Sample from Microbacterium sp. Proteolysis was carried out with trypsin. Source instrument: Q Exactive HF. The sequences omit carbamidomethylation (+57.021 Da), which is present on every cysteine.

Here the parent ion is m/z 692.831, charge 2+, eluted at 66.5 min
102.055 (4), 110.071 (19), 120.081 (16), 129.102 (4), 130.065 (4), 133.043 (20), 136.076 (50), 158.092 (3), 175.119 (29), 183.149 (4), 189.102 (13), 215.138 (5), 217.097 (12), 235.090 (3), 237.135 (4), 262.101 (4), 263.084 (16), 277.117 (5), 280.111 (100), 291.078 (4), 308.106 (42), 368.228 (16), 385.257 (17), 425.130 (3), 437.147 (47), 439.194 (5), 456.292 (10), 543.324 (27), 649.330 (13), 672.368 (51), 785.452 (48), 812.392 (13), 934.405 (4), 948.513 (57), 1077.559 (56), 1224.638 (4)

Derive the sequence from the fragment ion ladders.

The precursor's neutral mass is 1383.647 Da, given m/z 692.831 and charge 2+.

The y ions, taken from the C-terminus, build up from water plus a proton (19.018):
y1 175.119: +156.101 = R
y3 385.257: +210.138 = a gap consistent with L/I + P
y4 456.292: +71.035 = A
y5 543.324: +87.032 = S
y6 672.368: +129.044 = E
y7 785.452: +113.084 = L/I
y8 948.513: +163.061 = Y
y9 1077.559: +129.046 = E
y10 1224.638: +147.079 = F
Difference between MH+ and the last y ion: 160.02 = C(+57.02)

Here is the b series, read from the N-terminus and starting from a proton (1.007):
b2 308.106: +307.099 = a gap consistent with C(+57.02) + F
b3 437.147: +129.041 = E

These singly charged ions give only part of the sequence: CFEYLESA[gap 210.138]R. Each L may be isoleucine.

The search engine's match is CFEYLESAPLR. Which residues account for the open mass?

210.138 Da is PL, whose residues add up to 210.137.
The whole peptide comes to 1383.649 Da, against 1383.647 measured.

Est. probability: 0.99
Peak identities: [(102.055, "Imm-E"), (120.081, "Imm-F"), (133.043, "a1"), (136.076, "Imm-Y"), (158.092, "y1-NH3"), (175.119, "y1"), (277.117, "internal FE"), (280.111, "a2"), (308.106, "b2"), (368.228, "y3-NH3"), (385.257, "y3"), (437.147, "b3"), (456.292, "y4"), (543.324, "y5"), (672.368, "y6"), (785.452, "y7"), (948.513, "y8"), (1077.559, "y9"), (1224.638, "y10")]